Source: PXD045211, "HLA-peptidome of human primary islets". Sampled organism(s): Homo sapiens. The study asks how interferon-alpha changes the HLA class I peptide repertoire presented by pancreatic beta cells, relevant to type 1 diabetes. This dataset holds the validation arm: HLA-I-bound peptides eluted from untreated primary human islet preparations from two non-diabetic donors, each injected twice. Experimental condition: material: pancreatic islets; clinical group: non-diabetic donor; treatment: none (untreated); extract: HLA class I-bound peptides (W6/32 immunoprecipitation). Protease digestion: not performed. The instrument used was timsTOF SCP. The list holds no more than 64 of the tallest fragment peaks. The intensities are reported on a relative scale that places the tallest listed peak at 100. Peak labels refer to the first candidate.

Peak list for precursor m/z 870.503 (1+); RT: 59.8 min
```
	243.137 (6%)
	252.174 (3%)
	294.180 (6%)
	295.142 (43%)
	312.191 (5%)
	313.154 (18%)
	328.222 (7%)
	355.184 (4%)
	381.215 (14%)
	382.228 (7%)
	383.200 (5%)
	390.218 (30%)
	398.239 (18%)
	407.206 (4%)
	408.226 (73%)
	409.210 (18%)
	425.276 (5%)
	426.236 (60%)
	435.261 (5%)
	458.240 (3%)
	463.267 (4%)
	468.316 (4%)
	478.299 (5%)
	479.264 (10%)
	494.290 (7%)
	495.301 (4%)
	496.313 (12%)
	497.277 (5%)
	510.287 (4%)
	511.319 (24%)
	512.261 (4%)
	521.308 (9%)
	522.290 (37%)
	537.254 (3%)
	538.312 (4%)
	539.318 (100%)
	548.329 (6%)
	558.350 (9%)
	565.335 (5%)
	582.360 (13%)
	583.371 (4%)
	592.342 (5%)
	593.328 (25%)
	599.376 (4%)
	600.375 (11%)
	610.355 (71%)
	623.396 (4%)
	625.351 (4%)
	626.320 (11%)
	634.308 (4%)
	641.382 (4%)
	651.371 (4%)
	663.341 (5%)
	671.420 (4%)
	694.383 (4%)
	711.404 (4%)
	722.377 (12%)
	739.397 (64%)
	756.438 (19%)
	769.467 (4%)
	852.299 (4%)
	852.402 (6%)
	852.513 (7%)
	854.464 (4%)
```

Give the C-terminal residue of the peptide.
Leucine or isoleucine, L/I.

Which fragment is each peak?
y2-H2O 243.137
int(PTL-H2O) 294.180
int(PTL) 312.191
b3 313.154
int(TLL) 328.222
a4 398.239
b4-H2O 408.226
b4-NH3 409.210
int(PTLL) 425.276
b4 426.236
int(PTLLA) 496.313
a5 511.319
b5-H2O 521.308
b5-NH3 522.290
b5 539.318
y5 558.350
a6 582.360
a6+i 583.371
b6-H2O 592.342
b6-NH3 593.328
b6 610.355
int(PTLLAE) 625.351
y6-H2O 641.382
a7 711.404
b7-NH3 722.377
b7 739.397

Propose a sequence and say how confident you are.
1. NPTLLAEL (0.99)

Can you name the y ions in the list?
y5.

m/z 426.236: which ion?
That's b4 at m/z 426.236, in other words the first 4 residues (NPTL), charge 1+.